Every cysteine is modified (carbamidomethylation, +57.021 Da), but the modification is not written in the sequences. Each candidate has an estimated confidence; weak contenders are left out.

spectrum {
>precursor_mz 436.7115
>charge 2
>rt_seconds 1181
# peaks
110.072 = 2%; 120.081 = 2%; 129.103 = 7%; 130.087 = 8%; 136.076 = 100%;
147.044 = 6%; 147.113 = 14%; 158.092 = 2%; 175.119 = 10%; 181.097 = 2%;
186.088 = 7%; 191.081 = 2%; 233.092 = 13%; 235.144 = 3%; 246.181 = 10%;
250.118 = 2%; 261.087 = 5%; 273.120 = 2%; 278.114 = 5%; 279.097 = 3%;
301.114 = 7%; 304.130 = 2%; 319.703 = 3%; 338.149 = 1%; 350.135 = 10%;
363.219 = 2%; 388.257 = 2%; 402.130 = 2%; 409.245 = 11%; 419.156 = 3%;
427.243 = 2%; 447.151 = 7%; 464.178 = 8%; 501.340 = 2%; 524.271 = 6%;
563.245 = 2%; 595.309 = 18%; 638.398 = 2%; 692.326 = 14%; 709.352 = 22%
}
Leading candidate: YNADYVK, very strong
Modified residues: none
Mass error: +1.0 ppm
Intensity explained: 81%
Bond coverage: 6 of 6
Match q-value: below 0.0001
Observed mass: 871.408 Da
Fragment ions: 129.103: y1-18; 130.087: y1-17; 136.076: imm(Y); 147.113: y1; 158.092: int. NA-28; 186.088: int. NA; 246.181: y2; 250.118: a2; 261.087: b2-17; 278.114: b2; 279.097: int. DY; 301.114: int. NAD; 350.135: int. ADY; 409.245: y3; 447.151: b4-17; 464.178: b4; 524.271: y4; 595.309: y5; 692.326: y6-17; 709.352: y6

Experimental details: The sample was sourced from Moorella thermoacetica ATCC 39073. Conditions of this sample: strain: ATCC 39073. Proteins were proteolysed with trypsin. The peptide ions were fragmented by HCD; the mass spectrometer was Orbitrap Fusion Lumos.